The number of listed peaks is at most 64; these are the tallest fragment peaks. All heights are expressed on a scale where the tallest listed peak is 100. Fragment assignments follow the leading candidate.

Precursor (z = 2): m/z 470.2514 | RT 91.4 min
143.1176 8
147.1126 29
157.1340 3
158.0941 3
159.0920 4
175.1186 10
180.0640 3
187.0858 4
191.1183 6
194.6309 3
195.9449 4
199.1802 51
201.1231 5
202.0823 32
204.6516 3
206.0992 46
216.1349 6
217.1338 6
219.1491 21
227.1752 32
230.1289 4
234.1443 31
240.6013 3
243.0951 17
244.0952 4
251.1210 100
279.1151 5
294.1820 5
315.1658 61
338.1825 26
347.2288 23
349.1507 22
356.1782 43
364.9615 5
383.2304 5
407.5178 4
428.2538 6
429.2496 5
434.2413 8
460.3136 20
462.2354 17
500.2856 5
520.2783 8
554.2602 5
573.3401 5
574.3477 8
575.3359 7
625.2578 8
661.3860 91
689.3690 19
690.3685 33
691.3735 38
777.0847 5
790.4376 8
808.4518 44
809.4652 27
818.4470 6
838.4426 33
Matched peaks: {"y1": 147.1126, "y2": 234.1443, "y3": 347.2288, "y4": 460.3136, "y5": 574.3477, "y6": 661.3860, "y7": 808.4518, "b2": 279.1151, "y2-H2O": 216.1349, "y7-H2O": 790.4376, "a2": 251.1210, "SNL internal": 315.1658, "FSN internal": 349.1507, "FSNL internal": 462.2354}
Candidate sequences:
  MFSNLLSK (confident)
PTMs: none; Monoisotopic mass: 938.4895 Da; Precursor error: -1.4 ppm; Matched intensity: 45%; Cleavages seen: 7 of 7; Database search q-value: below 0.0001; Protein's organism: Bdellovibrio bacteriovorus

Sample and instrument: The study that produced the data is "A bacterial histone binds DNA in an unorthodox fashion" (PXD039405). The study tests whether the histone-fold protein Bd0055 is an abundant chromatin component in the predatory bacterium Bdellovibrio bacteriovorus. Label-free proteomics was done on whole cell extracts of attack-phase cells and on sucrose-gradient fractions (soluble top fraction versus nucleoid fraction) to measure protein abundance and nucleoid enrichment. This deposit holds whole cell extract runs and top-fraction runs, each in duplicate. Conditions of this sample: organism: Bdellovibrio bacteriovorus; material: cells; extract: whole cell extract; method: Q Exactive, HCD, 120 min gradient. Peptides were generated by digestion with trypsin. How were the ions fragmented? By HCD.